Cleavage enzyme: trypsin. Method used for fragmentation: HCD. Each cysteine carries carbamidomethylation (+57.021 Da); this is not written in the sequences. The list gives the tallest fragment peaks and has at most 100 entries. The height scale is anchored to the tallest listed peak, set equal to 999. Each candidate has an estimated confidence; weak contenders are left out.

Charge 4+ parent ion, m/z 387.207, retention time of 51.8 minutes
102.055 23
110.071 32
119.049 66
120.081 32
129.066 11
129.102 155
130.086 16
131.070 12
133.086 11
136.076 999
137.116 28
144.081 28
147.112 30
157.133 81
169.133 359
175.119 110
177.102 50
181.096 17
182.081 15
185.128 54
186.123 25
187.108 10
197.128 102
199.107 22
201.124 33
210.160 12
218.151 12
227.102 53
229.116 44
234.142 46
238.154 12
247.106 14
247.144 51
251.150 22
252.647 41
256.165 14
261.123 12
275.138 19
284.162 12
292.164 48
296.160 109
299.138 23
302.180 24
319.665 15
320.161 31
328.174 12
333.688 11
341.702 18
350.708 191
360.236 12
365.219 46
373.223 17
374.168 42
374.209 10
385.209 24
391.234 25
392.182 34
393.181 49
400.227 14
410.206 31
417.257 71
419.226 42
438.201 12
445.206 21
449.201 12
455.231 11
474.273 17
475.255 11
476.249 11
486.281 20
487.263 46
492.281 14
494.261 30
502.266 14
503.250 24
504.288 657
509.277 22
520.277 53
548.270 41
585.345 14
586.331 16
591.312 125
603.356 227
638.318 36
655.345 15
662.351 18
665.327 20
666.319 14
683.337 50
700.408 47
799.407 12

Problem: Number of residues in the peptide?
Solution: It has 13 residues.

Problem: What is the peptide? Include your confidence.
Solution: YKVEYYPVSGGKR
Match probability: 98%

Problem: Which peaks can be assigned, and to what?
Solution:
imm E 102.055
imm Y 136.076
internal PV-CO 169.133
y1+ 175.119
internal GK 186.123
internal VS 187.108
internal PV 197.128
internal VE-CO 201.124
internal VE 229.116
y7+++ 234.142
y5++ 252.647
internal YP 261.123
b2-NH3+ 275.138
internal PVS 284.162
b2+ 292.164
y6++ 302.180
y7-H2O++ 341.702
y7++ 350.708
y3+ 360.236
b3-H2O+ 373.223
internal VEY-H2O 374.168
b3-NH3+ 374.209
b3+ 391.234
internal VEY 392.182
y4-NH3+ 400.227
y4+ 417.257
y5-H2O+ 486.281
y5-NH3+ 487.263
a4+ 492.281
b4-H2O+ 502.266
b4-NH3+ 503.250
y5+ 504.288
b4+ 520.277
y6-H2O+ 585.345
y6-NH3+ 586.331
y6+ 603.356
a5+ 655.345
b5-H2O+ 665.327
b5-NH3+ 666.319
b5+ 683.337
y7+ 700.408

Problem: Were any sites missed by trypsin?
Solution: The count is 2, after K2 and K12.